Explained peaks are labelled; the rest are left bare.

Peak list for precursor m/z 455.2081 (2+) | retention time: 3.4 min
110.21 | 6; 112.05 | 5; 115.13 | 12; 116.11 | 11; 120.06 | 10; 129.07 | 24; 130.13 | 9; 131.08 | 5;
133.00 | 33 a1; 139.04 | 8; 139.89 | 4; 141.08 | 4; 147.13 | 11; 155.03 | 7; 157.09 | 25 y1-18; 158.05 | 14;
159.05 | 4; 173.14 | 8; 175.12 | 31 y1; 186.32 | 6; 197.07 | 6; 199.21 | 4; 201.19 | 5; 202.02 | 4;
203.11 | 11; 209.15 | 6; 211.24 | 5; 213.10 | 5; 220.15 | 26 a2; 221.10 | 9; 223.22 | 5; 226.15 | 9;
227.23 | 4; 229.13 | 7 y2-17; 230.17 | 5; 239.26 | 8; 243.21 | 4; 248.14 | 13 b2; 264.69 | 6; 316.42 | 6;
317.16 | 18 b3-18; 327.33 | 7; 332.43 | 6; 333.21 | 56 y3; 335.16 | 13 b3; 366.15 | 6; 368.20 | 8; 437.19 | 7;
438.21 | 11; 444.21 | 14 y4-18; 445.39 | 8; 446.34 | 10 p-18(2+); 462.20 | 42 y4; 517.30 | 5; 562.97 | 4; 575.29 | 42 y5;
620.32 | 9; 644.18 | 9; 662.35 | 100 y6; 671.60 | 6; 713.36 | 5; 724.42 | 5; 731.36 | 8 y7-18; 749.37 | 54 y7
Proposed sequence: C[Carbamidomethyl]SSLESAR
How sure: 0.99
Formula: C34H60N12O15S; Intensity explained: 59%; Backbone bonds with an ion: 6 of 7; Order taken from the database: S6-A7

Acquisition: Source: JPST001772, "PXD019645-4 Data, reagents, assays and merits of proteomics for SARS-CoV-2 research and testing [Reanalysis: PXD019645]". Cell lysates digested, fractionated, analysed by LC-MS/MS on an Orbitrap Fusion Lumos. The peptides result from digestion with trypsin. Which instrument? Orbitrap Fusion Lumos. Fragments were measured at unit resolution, so match them within 0.5 m/z.